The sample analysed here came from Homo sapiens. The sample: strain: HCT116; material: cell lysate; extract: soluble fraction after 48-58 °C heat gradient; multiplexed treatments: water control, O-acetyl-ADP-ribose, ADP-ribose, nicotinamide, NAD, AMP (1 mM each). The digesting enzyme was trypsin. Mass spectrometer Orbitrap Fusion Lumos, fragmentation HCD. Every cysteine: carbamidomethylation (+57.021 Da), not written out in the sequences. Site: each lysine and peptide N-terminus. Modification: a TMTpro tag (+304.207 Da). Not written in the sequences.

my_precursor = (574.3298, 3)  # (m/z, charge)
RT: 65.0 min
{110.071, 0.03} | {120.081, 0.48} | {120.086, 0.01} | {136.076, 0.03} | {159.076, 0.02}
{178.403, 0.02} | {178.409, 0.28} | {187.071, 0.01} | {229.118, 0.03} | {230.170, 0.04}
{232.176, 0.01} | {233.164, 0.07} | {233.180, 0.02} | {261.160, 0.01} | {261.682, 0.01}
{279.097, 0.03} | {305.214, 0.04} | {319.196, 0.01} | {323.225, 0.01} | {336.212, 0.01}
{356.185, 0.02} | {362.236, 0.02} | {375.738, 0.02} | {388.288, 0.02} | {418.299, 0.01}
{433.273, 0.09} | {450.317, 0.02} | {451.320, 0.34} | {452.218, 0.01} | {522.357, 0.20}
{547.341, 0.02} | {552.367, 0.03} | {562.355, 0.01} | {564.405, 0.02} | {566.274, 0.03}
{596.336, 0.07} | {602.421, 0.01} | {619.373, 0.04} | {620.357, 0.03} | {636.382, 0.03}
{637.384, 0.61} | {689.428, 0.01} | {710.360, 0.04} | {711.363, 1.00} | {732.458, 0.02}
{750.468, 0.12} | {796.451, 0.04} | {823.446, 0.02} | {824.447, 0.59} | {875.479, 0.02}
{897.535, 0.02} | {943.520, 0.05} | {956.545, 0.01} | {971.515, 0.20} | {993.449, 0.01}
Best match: GAYDIFLN(deam)AK
Confidence: very high
Error: -1.0 ppm
Bonds covered: 9 of 9
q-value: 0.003
From protein: Leucine-rich PPR motif-containing protein, mitochondrial (LRPPRC, P42704)
Taxon: Homo sapiens
Interpreted peaks:
{110.071, 0.03} n/a | {120.081, 0.48} immonium F | {120.086, 0.01} n/a | {136.076, 0.03} immonium Y | {159.076, 0.02} internal N(deam)A-CO
{178.403, 0.02} n/a | {178.409, 0.28} n/a | {187.071, 0.01} internal N(deam)A | {229.118, 0.03} internal DI | {230.170, 0.04} n/a
{232.176, 0.01} n/a | {233.164, 0.07} internal IF-CO | {233.180, 0.02} n/a | {261.160, 0.01} internal IF | {261.682, 0.01} y2++
{279.097, 0.03} internal YD | {305.214, 0.04} cleaved tag | {319.196, 0.01} y3++ | {323.225, 0.01} n/a | {336.212, 0.01} n/a
{356.185, 0.02} n/a | {362.236, 0.02} b1 | {375.738, 0.02} y4++ | {388.288, 0.02} n/a | {418.299, 0.01} n/a
{433.273, 0.09} b2 | {450.317, 0.02} n/a | {451.320, 0.34} y1 | {452.218, 0.01} n/a | {522.357, 0.20} y2
{547.341, 0.02} n/a | {552.367, 0.03} n/a | {562.355, 0.01} n/a | {564.405, 0.02} n/a | {566.274, 0.03} n/a
{596.336, 0.07} b3 | {602.421, 0.01} n/a | {619.373, 0.04} y3-H2O | {620.357, 0.03} y3-NH3 | {636.382, 0.03} n/a
{637.384, 0.61} y3 | {689.428, 0.01} n/a | {710.360, 0.04} n/a | {711.363, 1.00} b4 | {732.458, 0.02} y4-H2O
{750.468, 0.12} y4 | {796.451, 0.04} a5 | {823.446, 0.02} n/a | {824.447, 0.59} b5 | {875.479, 0.02} n/a
{897.535, 0.02} y5 | {943.520, 0.05} a6 | {956.545, 0.01} n/a | {971.515, 0.20} b6 | {993.449, 0.01} n/a